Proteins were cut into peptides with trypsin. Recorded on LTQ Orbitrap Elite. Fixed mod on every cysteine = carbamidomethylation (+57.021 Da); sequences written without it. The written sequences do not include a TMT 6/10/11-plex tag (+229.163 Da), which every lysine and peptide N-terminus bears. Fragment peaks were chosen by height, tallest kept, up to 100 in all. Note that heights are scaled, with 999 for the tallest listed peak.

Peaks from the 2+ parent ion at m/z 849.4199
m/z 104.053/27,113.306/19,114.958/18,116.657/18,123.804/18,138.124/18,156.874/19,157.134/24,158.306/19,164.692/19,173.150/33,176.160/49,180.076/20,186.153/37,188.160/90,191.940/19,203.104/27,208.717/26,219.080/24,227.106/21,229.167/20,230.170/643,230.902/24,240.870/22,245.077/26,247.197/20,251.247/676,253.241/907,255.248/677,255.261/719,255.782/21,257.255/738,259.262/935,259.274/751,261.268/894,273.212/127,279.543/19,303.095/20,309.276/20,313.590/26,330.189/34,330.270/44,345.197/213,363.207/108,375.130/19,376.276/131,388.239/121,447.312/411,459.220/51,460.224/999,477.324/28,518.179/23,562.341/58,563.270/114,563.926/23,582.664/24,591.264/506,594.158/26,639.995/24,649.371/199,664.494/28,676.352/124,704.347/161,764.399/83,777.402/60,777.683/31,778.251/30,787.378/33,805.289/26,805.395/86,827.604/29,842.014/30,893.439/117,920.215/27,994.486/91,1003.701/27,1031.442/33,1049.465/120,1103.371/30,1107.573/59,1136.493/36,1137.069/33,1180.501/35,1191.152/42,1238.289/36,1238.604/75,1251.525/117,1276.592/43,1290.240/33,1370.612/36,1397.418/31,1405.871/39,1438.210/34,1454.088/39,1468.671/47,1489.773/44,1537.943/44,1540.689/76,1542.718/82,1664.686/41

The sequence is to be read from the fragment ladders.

The 2+ precursor at m/z 849.4199 corresponds to a neutral mass of 1696.825 Da.

Starting from water plus a proton (19.018), the y series reads from the C-terminus:
y1 376.276: +357.258 = K(+229.16)
y2 447.312: +71.036 = A
y3 562.341: +115.029 = D
y4 649.371: +87.030 = S
y5 764.399: +115.028 = D
y6 893.439: +129.040 = E
y7 994.486: +101.047 = T
y8 1107.573: +113.087 = L/I
y9 1238.604: +131.031 = M
Beyond the last y ion, up to the whole peptide (MH+): 459.23 = maybe D + D, after taking off the terminal +229.16

From the N-terminus, the b series, with one proton (1.007) as its origin:
b1 345.197: +344.190 = D with the terminal +229.16
b2 460.224: +115.027 = maybe D
b3 591.264: +131.040 = M
b4 704.347: +113.083 = L/I
b5 805.395: +101.048 = T
b7 1049.465: +244.070 = a gap consistent with D + E, or M(+15.99) + P
b8 1136.493: +87.028 = S
b9 1251.525: +115.032 = D
The whole peptide (MH+ - H2O) lies 428.30 above the last b ion, matching a gap consistent with A + K(+229.16)

Partial sequence: D[115.027]MLTEDSDAK. L stands for leucine or isoleucine, which have the same mass.

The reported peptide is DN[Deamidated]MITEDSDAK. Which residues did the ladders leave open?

The gap of 115.027 is N[Deamidated], calculated 115.027.
Peptide mass: 1696.823 Da (calculated).

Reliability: 99%
Matched peaks: y1 at 376.276 | y2 at 447.312 | y3 at 562.341 | y4 at 649.371 | y5 at 764.399 | y6 at 893.439 | y7 at 994.486 | y8 at 1107.573 | y9 at 1238.604 | b1 at 345.197 | b2 at 460.224 | b3 at 591.264 | b4 at 704.347 | b5 at 805.395 | b7 at 1049.465 | b8 at 1136.493 | b9 at 1251.525 | b5-18 at 787.378 | a3 at 563.270 | a4 at 676.352 | a5 at 777.402 | immonium M at 104.053 | intact tag at 230.170